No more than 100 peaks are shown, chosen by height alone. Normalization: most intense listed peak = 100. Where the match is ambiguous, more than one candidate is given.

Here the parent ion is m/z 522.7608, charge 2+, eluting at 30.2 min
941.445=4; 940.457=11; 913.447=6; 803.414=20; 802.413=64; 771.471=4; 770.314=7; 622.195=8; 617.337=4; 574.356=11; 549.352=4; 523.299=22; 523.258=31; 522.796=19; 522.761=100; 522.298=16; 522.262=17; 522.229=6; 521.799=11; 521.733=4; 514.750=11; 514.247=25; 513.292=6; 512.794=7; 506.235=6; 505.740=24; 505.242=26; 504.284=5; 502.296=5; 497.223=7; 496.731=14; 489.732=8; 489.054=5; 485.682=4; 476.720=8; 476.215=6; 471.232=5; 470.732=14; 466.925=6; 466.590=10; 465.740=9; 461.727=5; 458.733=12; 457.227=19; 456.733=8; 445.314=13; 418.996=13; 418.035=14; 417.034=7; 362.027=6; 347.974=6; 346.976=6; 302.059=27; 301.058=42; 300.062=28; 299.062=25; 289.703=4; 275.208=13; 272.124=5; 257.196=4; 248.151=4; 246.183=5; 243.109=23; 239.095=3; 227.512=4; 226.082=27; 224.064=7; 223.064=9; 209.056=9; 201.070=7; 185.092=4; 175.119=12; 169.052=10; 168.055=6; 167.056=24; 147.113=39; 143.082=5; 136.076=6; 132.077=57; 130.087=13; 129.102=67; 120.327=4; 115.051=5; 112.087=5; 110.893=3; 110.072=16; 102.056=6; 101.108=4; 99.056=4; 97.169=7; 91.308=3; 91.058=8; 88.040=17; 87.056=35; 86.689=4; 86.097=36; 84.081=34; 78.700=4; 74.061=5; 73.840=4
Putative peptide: NQC(nem)EGIKK 0.99
Modifications: N-ethylmaleimide on C3 | Formula: C43H73N13O15S | Calculated monoisotopic mass: 1043.5070 Da | Error: +0.1 ppm | Explained intensity: 45% | Cleavages seen: 6 of 7 | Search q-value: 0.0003 | Source protein: Exportin-1 (emb, Q9TVM2) | Position in protein: 94-101 | Organism: Drosophila melanogaster | Residues whose order the peaks leave open: G5-I6
Marked peaks: 147.113 -> y1+, 275.208 -> y2+, 445.314 -> y4+, 574.356 -> y5+, 802.413 -> y6+, 465.740 -> y7++, 243.109 -> b2+, 770.314 -> b6+, 129.102 -> y1-H2O+, 130.087 -> y1-NH3+, 257.196 -> y2-H2O+, 913.447 -> y7-NH3+, 456.733 -> y7-H2O++, 457.227 -> y7-NH3++, 226.082 -> b2-NH3+, 87.056 -> a1+, 514.247 -> precursor-NH3++, 522.761 -> precursor++, 84.081 -> imm K-NH3, 86.097 -> imm L/I, 101.108 -> imm K, 102.056 -> imm E, 514.750 -> precursor-NH3++ 13C, 523.258 -> precursor++ 13C, 803.414 -> y6+ 13C

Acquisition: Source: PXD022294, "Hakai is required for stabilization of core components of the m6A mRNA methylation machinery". Source organism: Drosophila melanogaster. Sample details: strain: S2R+; material: cells; genotype: control knockdown (lacZ dsRNA). The proteins underwent trypsin digestion. Mass spectrometer: Q Exactive Plus. Fragmentation method: HCD.